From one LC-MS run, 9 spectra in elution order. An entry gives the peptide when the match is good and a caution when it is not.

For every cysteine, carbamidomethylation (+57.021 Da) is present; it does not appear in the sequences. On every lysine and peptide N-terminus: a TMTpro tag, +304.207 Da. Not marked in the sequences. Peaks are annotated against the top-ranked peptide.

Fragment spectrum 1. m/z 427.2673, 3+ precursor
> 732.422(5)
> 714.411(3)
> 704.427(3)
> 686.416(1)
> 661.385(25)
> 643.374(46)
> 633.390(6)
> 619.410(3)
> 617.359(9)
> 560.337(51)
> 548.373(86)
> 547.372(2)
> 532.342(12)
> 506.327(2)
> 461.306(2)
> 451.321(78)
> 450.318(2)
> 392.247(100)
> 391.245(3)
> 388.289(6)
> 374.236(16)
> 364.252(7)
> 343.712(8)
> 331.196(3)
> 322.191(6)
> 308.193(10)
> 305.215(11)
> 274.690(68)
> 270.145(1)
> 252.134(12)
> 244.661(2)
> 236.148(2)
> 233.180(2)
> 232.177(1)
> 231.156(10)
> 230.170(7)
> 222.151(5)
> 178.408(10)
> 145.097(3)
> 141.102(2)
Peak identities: 451.321 -> y1 | 548.373 -> y2 | 274.690 -> y2++ | 619.410 -> y3 | 392.247 -> b1 | 560.337 -> b3 | 661.385 -> b4 | 732.422 -> b5 | 643.374 -> b4-H2O | 714.411 -> b5-H2O | 364.252 -> a1 | 461.306 -> a2 | 532.342 -> a3 | 633.390 -> a4 | 704.427 -> a5 | 252.134 -> int(PAT-H2O) | 270.145 -> int(PAT) | 305.215 -> intact tag
Interpretation: SPATAPK
Confidence: favoured

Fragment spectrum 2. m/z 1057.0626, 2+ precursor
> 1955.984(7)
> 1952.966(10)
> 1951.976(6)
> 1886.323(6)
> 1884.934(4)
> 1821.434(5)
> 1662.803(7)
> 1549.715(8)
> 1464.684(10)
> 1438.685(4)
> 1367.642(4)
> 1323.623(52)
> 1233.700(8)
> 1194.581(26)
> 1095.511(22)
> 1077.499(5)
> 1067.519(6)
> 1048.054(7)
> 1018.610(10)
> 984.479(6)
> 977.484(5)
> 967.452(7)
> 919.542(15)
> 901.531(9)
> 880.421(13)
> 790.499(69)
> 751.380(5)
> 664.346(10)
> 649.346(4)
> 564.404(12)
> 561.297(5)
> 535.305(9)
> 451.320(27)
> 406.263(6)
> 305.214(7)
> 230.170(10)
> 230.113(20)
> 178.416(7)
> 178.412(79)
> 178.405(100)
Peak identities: 451.320 -> y1 | 564.404 -> y2 | 790.499 -> y4 | 919.542 -> y5 | 1018.610 -> y6 | 1233.700 -> y8 | 406.263 -> b1 | 535.305 -> b2 | 664.346 -> b3 | 751.380 -> b4 | 880.421 -> b5 | 967.452 -> b6 | 1095.511 -> b7 | 1194.581 -> b8 | 1323.623 -> b9 | 1549.715 -> b11 | 1662.803 -> b12 | 901.531 -> y5-H2O | 1077.499 -> b7-H2O | 1067.519 -> a7 | 1048.054 -> prec-H2O++ | 305.214 -> intact tag
Interpretation: TEESESQVEPEIK
Confidence: secure
Molecular formula: C78[13C]14H151N17[15N]4O34; Bonds covered: 11 of 12

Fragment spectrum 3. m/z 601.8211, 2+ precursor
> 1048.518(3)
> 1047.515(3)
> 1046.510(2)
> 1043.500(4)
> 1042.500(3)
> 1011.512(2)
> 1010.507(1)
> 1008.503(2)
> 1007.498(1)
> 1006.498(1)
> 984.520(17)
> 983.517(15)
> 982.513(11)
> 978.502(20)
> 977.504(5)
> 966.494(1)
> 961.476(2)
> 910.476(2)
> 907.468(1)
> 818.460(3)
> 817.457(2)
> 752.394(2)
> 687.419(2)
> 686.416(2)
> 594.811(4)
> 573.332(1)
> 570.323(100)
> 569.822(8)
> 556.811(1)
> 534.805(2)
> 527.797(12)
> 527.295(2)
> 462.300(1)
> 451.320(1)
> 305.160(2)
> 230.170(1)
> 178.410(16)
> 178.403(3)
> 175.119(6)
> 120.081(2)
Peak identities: 175.119 -> y1 | 305.160 -> y2-NH3 | 573.332 -> b3-CH4SO | 686.416 -> b4-CH4SO | 817.457 -> b5-CH4SO | 1010.507 -> b6-H2O | 1011.512 -> b6-NH3 | 569.822 -> prec-CH4SO++ | 120.081 -> immonium F
Interpretation: M(ox)QGLMFR
Confidence: uncertain
Other possibilities: MQGLM(ox)FR (outside chance)
The fragments leave the site open.

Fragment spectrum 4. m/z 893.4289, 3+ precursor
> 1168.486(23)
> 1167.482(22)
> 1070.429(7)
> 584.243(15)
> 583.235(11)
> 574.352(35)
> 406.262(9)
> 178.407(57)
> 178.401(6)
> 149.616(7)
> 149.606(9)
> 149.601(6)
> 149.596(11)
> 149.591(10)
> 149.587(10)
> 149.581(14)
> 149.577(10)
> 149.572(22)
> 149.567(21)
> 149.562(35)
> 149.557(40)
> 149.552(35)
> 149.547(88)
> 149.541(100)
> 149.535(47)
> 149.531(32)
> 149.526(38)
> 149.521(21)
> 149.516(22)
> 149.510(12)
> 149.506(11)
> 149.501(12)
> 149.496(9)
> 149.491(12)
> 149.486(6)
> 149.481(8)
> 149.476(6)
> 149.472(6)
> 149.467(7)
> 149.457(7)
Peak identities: 1070.429 -> y9 | 1167.482 -> y10 | 584.243 -> y10++ | 406.262 -> b1 | 574.352 -> b3 | 1168.486 -> y10 iso1
Interpretation: TPAPGPSEDLELPPHGCEEADR
Confidence: uncertain

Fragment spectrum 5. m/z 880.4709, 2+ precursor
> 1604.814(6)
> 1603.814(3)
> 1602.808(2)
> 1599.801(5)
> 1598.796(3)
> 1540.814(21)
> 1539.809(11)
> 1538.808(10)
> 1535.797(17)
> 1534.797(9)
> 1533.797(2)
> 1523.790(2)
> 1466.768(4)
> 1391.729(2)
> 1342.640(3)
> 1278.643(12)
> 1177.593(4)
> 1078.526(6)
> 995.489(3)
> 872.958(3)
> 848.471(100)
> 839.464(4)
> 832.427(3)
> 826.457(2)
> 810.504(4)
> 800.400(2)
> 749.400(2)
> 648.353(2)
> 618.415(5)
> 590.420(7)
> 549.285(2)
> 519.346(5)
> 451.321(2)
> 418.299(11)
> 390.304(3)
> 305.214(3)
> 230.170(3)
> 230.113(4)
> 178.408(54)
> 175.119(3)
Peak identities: 175.119 -> y1 | 832.427 -> y8 | 995.489 -> y9 | 1342.640 -> y12 | 418.299 -> b1 | 519.346 -> b2 | 618.415 -> b3 | 1078.526 -> y10-CH4SO | 1177.593 -> y11-CH4SO | 1278.643 -> y12-CH4SO | 390.304 -> a1 | 590.420 -> a3 | 848.471 -> prec-CH4SO++ | 305.214 -> intact tag
Interpretation: LTVM(ox)YSQINGASR
Confidence: probable
Molecular formula: C69[13C]7H127N19[15N]2O24S; Bonds covered: 6 of 12

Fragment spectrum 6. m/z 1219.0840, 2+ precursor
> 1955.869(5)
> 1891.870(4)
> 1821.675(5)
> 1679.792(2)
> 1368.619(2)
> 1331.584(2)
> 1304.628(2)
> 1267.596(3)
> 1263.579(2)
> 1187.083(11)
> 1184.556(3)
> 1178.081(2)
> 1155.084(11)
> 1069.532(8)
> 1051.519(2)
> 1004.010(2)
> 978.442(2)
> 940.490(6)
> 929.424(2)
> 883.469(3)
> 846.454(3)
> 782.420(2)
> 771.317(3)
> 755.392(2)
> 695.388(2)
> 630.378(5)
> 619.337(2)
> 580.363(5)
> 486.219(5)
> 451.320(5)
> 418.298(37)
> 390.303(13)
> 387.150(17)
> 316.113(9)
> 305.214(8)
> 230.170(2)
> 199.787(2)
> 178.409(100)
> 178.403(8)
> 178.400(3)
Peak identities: 451.320 -> y1 | 580.363 -> y2 | 695.388 -> y3 | 782.420 -> y4 | 883.469 -> y5 | 940.490 -> y6 | 1069.532 -> y7 | 1184.556 -> y8 | 1331.584 -> y9 | 418.298 -> b1 | 630.378 -> b3 | 846.454 -> b5 | 1051.519 -> y7-H2O | 1267.596 -> y9-CH4SO | 1955.869 -> y15-CH4SO | 1304.628 -> b9-CH4SO | 390.303 -> a1 | 1187.083 -> prec-CH4SO++ | 305.214 -> intact tag
Interpretation: IPDSEM(ox)LM(ox)DEGTSDEK
Confidence: secure
Molecular formula: C88[13C]14H167N19[15N]4O40S2; Bonds covered: 12 of 15

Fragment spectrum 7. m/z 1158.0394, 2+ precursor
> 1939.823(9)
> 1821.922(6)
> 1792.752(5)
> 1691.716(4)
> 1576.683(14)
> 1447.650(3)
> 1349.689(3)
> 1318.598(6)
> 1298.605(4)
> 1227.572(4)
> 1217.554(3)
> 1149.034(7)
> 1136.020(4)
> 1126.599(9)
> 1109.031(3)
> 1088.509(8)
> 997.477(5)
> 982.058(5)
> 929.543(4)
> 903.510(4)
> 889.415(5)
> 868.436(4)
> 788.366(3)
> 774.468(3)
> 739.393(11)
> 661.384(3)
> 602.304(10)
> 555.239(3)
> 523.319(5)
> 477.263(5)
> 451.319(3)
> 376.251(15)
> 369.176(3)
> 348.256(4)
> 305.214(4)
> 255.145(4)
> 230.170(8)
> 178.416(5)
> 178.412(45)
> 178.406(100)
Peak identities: 602.304 -> y5 | 788.366 -> y7 | 889.415 -> y8 | 1088.509 -> y10 | 1217.554 -> y11 | 1318.598 -> y12 | 1447.650 -> y13 | 1576.683 -> y14 | 1691.716 -> y15 | 1792.752 -> y16 | 1939.823 -> y17 | 376.251 -> b1 | 523.319 -> b2 | 739.393 -> b4 | 868.436 -> b5 | 997.477 -> b6 | 1227.572 -> b8 | 1298.605 -> b9 | 255.145 -> y2-NH3 | 348.256 -> a1 | 1149.034 -> prec-H2O++ | 305.214 -> intact tag
Interpretation: AFTDEETEAQTGEGSWPR
Confidence: secure
Molecular formula: C93[13C]7H148N24[15N]2O37; Bonds covered: 12 of 17

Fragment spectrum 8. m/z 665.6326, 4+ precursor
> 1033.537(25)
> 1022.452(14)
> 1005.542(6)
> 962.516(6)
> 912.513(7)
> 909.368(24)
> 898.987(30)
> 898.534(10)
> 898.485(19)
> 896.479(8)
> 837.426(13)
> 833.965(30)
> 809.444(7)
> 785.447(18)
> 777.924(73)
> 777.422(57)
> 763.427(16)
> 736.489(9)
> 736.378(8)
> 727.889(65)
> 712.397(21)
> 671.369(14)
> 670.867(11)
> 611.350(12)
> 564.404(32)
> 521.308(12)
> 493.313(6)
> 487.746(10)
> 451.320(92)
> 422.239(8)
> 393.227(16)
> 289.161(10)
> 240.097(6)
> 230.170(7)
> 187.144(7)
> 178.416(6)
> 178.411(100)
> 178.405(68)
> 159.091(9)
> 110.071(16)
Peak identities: 451.320 -> y1 | 564.404 -> y2 | 736.489 -> y4 | 809.444 -> b4 | 896.479 -> b5 | 1033.537 -> b6 | 670.867 -> b9++ | 727.889 -> b10++ | 777.422 -> b11++ | 833.965 -> b12++ | 898.485 -> b13++ | 962.516 -> b14++ | 1005.542 -> a6 | 422.239 -> int(PPLN) | 521.308 -> int(PPLNV) | 110.071 -> immonium H | 671.369 -> b9++ iso1 | 777.924 -> b11++ iso1 | 898.987 -> b13++ iso1
Interpretation: YNLNSHPPLNVLEQATIK
Confidence: secure
Molecular formula: C108[13C]14H197N27[15N]4O34; Bonds covered: 11 of 17

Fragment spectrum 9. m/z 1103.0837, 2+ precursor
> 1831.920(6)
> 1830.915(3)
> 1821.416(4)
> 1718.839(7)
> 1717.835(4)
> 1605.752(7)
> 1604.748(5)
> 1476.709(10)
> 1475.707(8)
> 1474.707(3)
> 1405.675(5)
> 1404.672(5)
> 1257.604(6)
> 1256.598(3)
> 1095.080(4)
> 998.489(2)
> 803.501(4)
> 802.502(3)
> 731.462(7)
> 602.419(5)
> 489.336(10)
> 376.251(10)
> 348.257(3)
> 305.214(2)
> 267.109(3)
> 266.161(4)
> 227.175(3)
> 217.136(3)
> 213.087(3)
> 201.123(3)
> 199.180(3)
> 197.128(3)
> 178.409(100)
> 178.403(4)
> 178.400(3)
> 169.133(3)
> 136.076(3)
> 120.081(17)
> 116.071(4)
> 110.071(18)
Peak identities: 1256.598 -> y12 | 1474.707 -> y14 | 376.251 -> b1 | 489.336 -> b2 | 602.419 -> b3 | 731.462 -> b4 | 802.502 -> b5 | 348.257 -> a1 | 120.081 -> immonium F | 305.214 -> intact tag
Interpretation: ALLEAFGTTGFQATNFGR
Confidence: probable
Molecular formula: C94[13C]7H154N24[15N]2O29; Bonds covered: 6 of 17

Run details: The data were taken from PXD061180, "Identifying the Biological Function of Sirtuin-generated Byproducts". The specimen is from Homo sapiens. enzyme=trypsin. Note that the data were acquired on Orbitrap Fusion Lumos with HCD fragmentation.